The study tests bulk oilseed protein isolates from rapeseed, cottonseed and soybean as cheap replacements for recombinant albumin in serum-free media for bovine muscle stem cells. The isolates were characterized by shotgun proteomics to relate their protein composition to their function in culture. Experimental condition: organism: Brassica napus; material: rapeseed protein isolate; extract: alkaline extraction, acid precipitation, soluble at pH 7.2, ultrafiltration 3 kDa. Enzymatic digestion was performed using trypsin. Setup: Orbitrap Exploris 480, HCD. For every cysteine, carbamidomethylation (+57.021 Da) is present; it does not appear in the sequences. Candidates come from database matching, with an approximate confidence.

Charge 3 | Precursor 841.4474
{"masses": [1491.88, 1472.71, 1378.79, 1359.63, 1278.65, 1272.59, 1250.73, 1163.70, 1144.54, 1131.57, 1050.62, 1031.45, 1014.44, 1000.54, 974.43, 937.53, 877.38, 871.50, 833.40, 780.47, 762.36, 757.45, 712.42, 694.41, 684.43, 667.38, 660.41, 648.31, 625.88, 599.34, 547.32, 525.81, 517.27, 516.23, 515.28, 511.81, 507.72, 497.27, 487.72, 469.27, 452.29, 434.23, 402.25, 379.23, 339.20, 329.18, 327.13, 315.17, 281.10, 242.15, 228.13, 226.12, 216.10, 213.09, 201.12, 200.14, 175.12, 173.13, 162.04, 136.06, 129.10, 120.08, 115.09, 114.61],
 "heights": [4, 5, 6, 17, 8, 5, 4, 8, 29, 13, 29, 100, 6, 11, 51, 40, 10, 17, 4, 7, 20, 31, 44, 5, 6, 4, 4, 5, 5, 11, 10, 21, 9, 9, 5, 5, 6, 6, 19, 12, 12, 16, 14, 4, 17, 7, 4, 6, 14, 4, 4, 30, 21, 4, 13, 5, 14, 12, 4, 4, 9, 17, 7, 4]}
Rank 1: KLEDILPQILSQLGPDNMDNLR (confidence 0.99)
Order not fixed by the main ion series: K1-I5, P7-Q8, N20-L21
Interpreted peaks:
internal LS-CO	173.13
y(1)	175.12
internal NL-CO	200.14
internal LS	201.12
internal PD	213.09
internal SQ	216.10
internal PQ	226.12
internal NL	228.13
internal QI	242.15
internal PDN	327.13
internal LSQ	329.18
internal LPQ	339.20
y(3)	402.25
internal ILPQ	452.29
b(8)++	469.27
y(8)++	487.72
y(9)-NH3++	507.72
y(9)++	516.23
y(4)	517.27
b(9)++	525.81
b(5)	599.34
b(11)++	625.88
y(5)	648.31
internal PQILSQ	667.38
a(6)	684.43
b(6)-H2O	694.41
b(6)	712.42
y(6)	762.36
y(7)	877.38
b(8)	937.53
y(8)	974.43
y(9)-NH3	1014.44
y(9)	1031.45
b(9)	1050.62
y(10)	1144.54
b(10)	1163.70
b(11)	1250.73
y(11)	1272.59
y(12)	1359.63
b(12)	1378.79
y(13)	1472.71
b(13)	1491.88